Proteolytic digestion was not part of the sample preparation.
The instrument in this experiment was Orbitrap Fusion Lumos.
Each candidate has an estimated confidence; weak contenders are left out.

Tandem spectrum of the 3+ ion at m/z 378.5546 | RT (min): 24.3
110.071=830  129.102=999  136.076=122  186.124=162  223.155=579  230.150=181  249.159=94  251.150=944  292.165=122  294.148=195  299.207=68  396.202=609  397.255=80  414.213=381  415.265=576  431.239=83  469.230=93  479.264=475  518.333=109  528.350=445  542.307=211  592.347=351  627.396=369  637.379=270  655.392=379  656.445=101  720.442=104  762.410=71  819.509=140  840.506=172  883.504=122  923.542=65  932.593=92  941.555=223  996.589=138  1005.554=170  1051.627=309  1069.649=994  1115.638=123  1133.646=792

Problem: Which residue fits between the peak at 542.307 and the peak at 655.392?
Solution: The difference is 113.085, which corresponds to leucine or isoleucine (L/I), residue mass 113.084.

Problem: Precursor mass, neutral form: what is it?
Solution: The neutral mass is 1132.642 Da, from (m/z − 1.00728) × 3.

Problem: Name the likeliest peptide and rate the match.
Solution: HLYKLGKM(+15.99)K [0.99]

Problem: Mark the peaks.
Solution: 110.071 [imm(H)] | 129.102 [y1-H2O] | 136.076 [imm(Y)] | 186.124 [GK internal] | 223.155 [a2] | 230.150 [y2-CH4SO] | 251.150 [b2] | 292.165 [YK internal] | 294.148 [y2] | 299.207 [KLG internal] | 396.202 [b3-H2O] | 414.213 [b3] | 415.265 [y4-CH4SO] | 479.264 [y4] | 518.333 [LYKL internal] | 528.350 [y5-CH4SO] | 542.307 [b4] | 592.347 [y5] | 627.396 [a5] | 637.379 [b5-H2O] | 655.392 [b5] | 656.445 [y6-CH4SO] | 720.442 [y6] | 819.509 [y7-CH4SO] | 840.506 [b7] | 883.504 [y7] | 923.542 [b8-CH4SO] | 932.593 [y8-CH4SO] | 996.589 [y8] | 1133.646 [prec]